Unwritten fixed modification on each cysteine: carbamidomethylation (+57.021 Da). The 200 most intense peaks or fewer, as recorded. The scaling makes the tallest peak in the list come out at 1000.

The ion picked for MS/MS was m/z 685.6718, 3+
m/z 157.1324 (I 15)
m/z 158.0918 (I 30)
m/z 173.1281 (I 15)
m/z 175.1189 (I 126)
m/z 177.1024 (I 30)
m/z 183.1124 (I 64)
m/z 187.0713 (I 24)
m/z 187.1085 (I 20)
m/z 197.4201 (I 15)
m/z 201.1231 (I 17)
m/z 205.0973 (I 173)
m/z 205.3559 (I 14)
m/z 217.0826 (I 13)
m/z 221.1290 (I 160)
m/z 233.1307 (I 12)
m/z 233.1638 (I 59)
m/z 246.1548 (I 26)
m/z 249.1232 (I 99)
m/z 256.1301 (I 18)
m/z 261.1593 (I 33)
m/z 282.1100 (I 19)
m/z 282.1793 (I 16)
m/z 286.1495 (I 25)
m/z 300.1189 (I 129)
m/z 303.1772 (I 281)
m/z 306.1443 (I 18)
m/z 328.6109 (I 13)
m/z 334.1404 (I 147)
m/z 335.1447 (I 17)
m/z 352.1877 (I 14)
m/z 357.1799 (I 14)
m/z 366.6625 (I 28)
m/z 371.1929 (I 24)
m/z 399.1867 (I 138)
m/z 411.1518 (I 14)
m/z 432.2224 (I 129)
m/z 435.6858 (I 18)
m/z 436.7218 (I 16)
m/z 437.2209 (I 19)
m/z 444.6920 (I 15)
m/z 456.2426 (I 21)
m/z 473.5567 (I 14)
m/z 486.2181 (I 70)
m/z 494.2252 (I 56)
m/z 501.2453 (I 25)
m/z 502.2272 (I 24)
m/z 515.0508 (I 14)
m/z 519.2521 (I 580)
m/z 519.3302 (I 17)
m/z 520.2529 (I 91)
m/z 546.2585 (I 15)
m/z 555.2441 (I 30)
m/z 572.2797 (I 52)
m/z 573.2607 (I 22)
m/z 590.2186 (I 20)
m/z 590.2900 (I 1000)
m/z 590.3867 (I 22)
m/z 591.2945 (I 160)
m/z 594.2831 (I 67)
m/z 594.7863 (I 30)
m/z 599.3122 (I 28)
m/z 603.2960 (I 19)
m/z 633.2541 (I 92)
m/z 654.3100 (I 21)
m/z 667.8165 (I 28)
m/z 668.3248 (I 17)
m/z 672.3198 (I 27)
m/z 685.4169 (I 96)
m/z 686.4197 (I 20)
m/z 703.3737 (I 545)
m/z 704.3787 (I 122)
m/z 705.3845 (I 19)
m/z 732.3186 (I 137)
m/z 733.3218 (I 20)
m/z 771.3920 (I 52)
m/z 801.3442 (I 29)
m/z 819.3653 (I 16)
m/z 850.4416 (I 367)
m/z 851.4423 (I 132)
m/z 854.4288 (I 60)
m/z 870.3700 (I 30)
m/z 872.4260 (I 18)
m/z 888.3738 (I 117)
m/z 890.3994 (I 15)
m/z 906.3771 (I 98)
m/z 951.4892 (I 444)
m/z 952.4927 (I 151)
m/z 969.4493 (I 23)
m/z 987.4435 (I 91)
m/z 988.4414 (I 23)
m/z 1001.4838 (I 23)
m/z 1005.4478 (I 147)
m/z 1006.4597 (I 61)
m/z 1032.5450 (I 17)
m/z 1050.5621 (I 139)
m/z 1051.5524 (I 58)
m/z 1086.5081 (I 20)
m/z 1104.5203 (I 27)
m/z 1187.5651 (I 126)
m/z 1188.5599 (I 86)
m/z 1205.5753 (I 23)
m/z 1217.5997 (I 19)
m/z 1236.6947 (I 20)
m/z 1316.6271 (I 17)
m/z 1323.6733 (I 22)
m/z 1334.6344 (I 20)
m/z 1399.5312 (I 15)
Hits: {"FGEPSDVSSVVTFLASEGAR": "99%"}
Modifications: none
Chemical formula: C90H139N23O32
Calculated mass: 2053.9956 Da
Mass error: -1.0 ppm
Cleavages seen: 15 of 19
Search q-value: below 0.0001
Protein: 3-oxoacyl-[acyl-carrier-protein] reductase FabG (fabG, P51831)
Protein positions: 212-231
Species: Bacillus subtilis
Measured neutral mass: 2053.994 Da
Matched peaks: 158.0918 [y1-NH3] | 173.1281 [internal-VT-CO] | 175.1189 [y1] | 177.1024 [a2] | 183.1124 [internal-VT-H2O] | 187.0713 [internal-GE] | 187.1085 [internal-VS] | 201.1231 [internal-VT] | 205.0973 [b2] | 217.0826 [internal-SE] | 221.1290 [internal-TF-CO] | 233.1638 [internal-FL-CO] | 246.1548 [y2] | 249.1232 [internal-TF] | 261.1593 [internal-FL] | 282.1100 [internal-PSD-H2O] | 286.1495 [y3-NH3] | 300.1189 [internal-PSD] | 303.1772 [y3] | 306.1443 [a3] | 334.1404 [b3] | 335.1447 [b3 iso1] | 352.1877 [y7 2+] | 399.1867 [internal-PSDV] | 432.2224 [y4] | 486.2181 [internal-PSDVS] | 501.2453 [y5-H2O] | 502.2272 [y5-NH3] | 519.2521 [y5] | 520.2529 [y5 iso1] | 572.2797 [y6-H2O] | 573.2607 [y6-NH3] | 590.2900 [y6] | 591.2945 [y6 iso1] | 633.2541 [b6] | 703.3737 [y7] | 704.3787 [y7 iso1] | 705.3845 [y7 iso2] | 732.3186 [b7] | 733.3218 [b7 iso1] | 801.3442 [b8-H2O] | 850.4416 [y8] | 851.4423 [y8 iso1] | 888.3738 [b9-H2O] | 906.3771 [b9] | 951.4892 [y9] | 952.4927 [y9 iso1] | 987.4435 [b10-H2O] | 988.4414 [b10-H2O iso1] | 1005.4478 [b10] | 1006.4597 [b10 iso1] | 1032.5450 [y10-H2O] | 1050.5621 [y10] | 1086.5081 [b11-H2O] | 1104.5203 [b11] | 1187.5651 [b12-H2O] | 1188.5599 [b12-H2O iso1] | 1205.5753 [b12] | 1323.6733 [y13] | 1334.6344 [b13-H2O]

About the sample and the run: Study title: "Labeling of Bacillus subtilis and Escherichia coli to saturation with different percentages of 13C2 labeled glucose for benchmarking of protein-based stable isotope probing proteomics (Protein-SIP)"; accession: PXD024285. Organisms in this study: Escherichia coli and Bacillus subtilis subsp. subtilis 6051-HGW. Sample details: strain: ATCC 6051; material: cells; medium: Bacillus minimal medium with glucose; treatment: glucose-2-13C labeling; dose: 0% 13C2 glucose (natural abundance). Digestion enzyme: trypsin. The instrument was Q Exactive Plus, and the fragmentation method was HCD.